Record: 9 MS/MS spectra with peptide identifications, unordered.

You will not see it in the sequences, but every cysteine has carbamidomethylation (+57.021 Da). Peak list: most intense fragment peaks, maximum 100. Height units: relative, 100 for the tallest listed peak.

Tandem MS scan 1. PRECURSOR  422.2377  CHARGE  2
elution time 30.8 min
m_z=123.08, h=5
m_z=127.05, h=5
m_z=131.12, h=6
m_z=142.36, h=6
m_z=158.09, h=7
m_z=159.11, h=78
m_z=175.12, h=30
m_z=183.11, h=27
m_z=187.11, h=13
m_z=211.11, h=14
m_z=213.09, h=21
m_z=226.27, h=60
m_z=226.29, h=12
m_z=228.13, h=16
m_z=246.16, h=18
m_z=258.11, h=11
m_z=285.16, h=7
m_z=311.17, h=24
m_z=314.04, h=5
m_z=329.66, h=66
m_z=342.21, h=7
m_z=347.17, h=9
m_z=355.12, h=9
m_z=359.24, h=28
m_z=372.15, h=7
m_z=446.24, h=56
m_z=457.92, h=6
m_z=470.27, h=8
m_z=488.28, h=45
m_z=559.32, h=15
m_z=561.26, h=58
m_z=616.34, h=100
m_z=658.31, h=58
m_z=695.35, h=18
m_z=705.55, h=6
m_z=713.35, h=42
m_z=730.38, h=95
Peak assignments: y(1) 175.12, y(2) 246.16, y(3) 359.24, y(4) 488.28, y(5) 559.32, y(6) 616.34, y(7) 730.38, b(2) 228.13, b(3) 285.16, y(1)-17 158.09, y(3)-17 342.21, y(4)-18 470.27, y(7)-17 713.35, b(2)-17 211.11, int(GAE) 258.11, int(NGAE) 372.15
Leading candidate: LNGAEIAR (confident, 99%)
PTMs: none
Theoretical neutral mass: 842.4610 Da
Mass error: -0.2 ppm

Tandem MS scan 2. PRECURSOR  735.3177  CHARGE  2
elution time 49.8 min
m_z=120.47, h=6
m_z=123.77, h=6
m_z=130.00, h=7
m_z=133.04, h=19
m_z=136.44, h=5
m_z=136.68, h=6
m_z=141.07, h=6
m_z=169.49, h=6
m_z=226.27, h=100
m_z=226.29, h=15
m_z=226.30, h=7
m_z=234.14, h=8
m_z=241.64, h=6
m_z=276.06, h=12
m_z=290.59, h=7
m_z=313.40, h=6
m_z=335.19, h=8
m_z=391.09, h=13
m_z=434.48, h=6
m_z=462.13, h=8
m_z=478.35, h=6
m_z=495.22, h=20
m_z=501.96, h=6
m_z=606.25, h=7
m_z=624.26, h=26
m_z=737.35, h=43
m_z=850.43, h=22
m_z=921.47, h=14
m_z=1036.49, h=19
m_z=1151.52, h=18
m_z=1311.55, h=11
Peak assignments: y(2) 234.14, y(3) 335.19, y(4) 495.22, y(5) 624.26, y(6) 737.35, y(7) 850.43, y(8) 921.47, y(9) 1036.49, y(10) 1151.52, y(11) 1311.55, y(5)-18 606.25, b(2)-18 141.07, int(CD) 276.06, int(CDD) 391.09, int(CDDA) 462.13, imm. C(cam) 133.04
Leading candidate: GTCDDALIECTSK (confident, 99%)
PTMs: only the fixed ones
Theoretical neutral mass: 1468.6174 Da
Mass error: +2.3 ppm

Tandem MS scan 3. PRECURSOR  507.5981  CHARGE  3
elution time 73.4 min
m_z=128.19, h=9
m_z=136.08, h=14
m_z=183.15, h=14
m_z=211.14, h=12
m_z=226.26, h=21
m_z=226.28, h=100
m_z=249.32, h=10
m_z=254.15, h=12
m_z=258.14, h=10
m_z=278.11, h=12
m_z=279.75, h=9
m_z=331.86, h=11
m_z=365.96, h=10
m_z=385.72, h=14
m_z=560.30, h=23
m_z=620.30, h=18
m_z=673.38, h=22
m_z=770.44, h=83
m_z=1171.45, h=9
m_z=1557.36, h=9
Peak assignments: y(5) 560.30, y(6) 673.38, y(7) 770.44, y(7)^2+ 385.72, b(6) 620.30, y(2)-17 258.14, b(3)-18 254.15, int(PI-28) 183.15, int(PI) 211.14, int(YN) 278.11, imm. Y 136.08
Leading candidate: ASIYNAMPIEGVQK (probable, 90%)
PTMs: none
Theoretical neutral mass: 1519.7705 Da
Mass error: +1.3 ppm

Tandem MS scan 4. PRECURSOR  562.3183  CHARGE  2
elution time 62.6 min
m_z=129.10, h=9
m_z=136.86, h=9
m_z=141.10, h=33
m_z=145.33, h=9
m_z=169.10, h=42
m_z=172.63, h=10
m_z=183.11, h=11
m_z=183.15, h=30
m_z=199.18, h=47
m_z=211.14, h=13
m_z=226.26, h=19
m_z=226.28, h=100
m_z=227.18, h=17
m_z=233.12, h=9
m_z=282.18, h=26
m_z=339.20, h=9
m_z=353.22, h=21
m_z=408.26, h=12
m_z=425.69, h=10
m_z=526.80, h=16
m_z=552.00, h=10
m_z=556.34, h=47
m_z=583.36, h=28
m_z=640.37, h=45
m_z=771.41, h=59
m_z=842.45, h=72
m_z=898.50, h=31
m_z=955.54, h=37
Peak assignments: y(5) 583.36, y(6) 640.37, y(7) 771.41, y(8) 842.45, y(9) 955.54, y(10)^2+ 526.80, b(2) 169.10, b(3) 282.18, b(4) 353.22, a(2) 141.10, int(PL-28) 183.15, int(PL) 211.14
Leading candidate: APLAMGPTPLR (confident, 99%)
PTMs: none
Theoretical neutral mass: 1122.6219 Da
Mass error: +0.1 ppm

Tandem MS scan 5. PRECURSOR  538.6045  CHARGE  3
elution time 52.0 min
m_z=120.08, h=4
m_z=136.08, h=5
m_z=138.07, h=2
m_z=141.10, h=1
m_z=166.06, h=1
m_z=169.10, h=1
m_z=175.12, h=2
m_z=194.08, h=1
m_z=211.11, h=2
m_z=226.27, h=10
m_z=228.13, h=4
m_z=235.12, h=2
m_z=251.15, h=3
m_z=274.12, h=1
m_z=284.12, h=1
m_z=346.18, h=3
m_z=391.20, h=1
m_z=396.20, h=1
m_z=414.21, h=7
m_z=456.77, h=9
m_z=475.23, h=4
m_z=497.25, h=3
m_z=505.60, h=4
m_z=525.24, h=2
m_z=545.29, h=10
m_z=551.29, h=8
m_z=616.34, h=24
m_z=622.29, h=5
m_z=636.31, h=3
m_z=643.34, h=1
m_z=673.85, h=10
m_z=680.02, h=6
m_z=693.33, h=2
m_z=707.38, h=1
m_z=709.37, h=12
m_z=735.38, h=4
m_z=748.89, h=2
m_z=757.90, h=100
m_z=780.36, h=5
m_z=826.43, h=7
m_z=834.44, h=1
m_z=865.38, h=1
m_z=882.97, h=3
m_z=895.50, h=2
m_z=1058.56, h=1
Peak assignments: y(1) 175.12, y(3) 346.18, y(4) 475.23, y(5) 622.29, y(6) 693.33, y(7) 780.36, b(6) 636.31, b(7) 735.38, b(8) 834.44, a(7) 707.38, imm. F 120.08
Leading candidate: LGQHEAVVSAFEGNR (probable, 90%)
PTMs: none
Theoretical neutral mass: 1612.7958 Da
Mass error: -2.5 ppm

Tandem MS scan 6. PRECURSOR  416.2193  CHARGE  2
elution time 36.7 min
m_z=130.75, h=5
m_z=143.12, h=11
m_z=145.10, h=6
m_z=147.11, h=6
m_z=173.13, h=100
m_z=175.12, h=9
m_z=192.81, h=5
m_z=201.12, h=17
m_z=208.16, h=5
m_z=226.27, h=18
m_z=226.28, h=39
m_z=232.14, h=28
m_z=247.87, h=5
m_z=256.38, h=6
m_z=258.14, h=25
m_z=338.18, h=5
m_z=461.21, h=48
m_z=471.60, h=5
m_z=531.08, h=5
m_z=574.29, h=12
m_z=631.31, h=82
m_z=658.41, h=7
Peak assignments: y(1) 175.12, y(2) 232.14, y(5) 461.21, y(6) 574.29, y(7) 631.31, b(2) 201.12, b(3) 258.14, a(2) 173.13
Leading candidate: SLGLGGDGR (confident, 99%)
PTMs: none
Theoretical neutral mass: 830.4246 Da
Mass error: -0.7 ppm

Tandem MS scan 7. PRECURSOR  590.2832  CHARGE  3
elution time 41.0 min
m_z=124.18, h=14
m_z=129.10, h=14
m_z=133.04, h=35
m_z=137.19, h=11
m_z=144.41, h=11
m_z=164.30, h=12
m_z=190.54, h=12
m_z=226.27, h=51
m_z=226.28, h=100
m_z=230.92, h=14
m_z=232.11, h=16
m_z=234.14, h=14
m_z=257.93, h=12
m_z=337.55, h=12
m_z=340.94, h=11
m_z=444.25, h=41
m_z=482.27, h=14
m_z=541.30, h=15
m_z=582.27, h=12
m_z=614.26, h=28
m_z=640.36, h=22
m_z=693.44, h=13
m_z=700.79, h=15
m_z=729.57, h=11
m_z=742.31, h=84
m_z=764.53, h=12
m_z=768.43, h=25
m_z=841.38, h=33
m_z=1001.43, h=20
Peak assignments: y(2) 234.14, y(5) 614.26, y(7) 742.31, y(8) 841.38, y(9) 1001.43, b(4) 444.25, b(5) 541.30, b(6) 640.36, b(7) 768.43, y(1)-18 129.10, imm. C(cam) 133.04
Leading candidate: KTDVPVQCVGACGYSK (confident, 99%)
PTMs: only the fixed ones
Theoretical neutral mass: 1767.8284 Da
Mass error: -0.4 ppm

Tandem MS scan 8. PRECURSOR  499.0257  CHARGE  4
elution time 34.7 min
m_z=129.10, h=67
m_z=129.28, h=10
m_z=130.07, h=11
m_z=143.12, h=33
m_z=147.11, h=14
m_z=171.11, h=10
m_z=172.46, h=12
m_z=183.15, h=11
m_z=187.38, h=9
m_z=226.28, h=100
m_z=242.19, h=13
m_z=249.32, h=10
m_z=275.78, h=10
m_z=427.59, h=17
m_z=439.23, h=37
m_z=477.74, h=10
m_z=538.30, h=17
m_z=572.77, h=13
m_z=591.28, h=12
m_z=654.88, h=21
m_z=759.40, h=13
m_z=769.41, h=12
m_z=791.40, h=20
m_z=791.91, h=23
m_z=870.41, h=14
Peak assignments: y(3) 439.23, y(4) 538.30, y(7) 870.41, y(9)^2+ 572.77, y(13)^2+ 791.40, b(2) 171.11, b(12)^2+ 654.88, y(13)-64^2+ 759.40, a(2) 143.12, y(13)^2+ isotope 791.91
Leading candidate: GLIKPIVQHHGQM(+15.99)VYTR (probable, 90%)
PTMs: oxidation on M13
Theoretical neutral mass: 1992.0727 Da
Mass error: +0.5 ppm

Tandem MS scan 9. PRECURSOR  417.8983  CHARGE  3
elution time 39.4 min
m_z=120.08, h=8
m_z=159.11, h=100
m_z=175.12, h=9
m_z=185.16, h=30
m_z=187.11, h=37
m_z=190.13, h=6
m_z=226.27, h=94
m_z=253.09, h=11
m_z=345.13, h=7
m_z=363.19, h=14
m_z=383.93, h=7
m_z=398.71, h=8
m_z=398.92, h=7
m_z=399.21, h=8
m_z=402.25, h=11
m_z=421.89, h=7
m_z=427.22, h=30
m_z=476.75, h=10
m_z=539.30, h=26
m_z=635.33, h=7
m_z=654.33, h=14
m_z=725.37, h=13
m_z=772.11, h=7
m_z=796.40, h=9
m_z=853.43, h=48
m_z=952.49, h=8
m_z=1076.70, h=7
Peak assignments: y(1) 175.12, y(3) 402.25, y(4) 539.30, y(5) 654.33, y(6) 725.37, y(6)^2+ 363.19, y(7) 796.40, y(7)^2+ 398.71, y(8) 853.43, y(8)^2+ 427.22, y(9) 952.49, y(9)^2+ 476.75, b(2) 187.11, a(2) 159.11, int(DH) 253.09, y(7)^2+ isotope 399.21
Leading candidate: SVLVGAADHNLR (confident, 99%)
PTMs: none
Theoretical neutral mass: 1250.6731 Da
Mass error: -0.1 ppm

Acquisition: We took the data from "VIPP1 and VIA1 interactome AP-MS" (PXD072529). The study's record names Synechocystis sp. PCC 6803 and Chlamydomonas reinhardtii. Experimental condition: extract: co-immunoprecipitation eluate, in-gel trypsin digest. Peptides were generated by digestion with trypsin. Fragment ions were generated by HCD.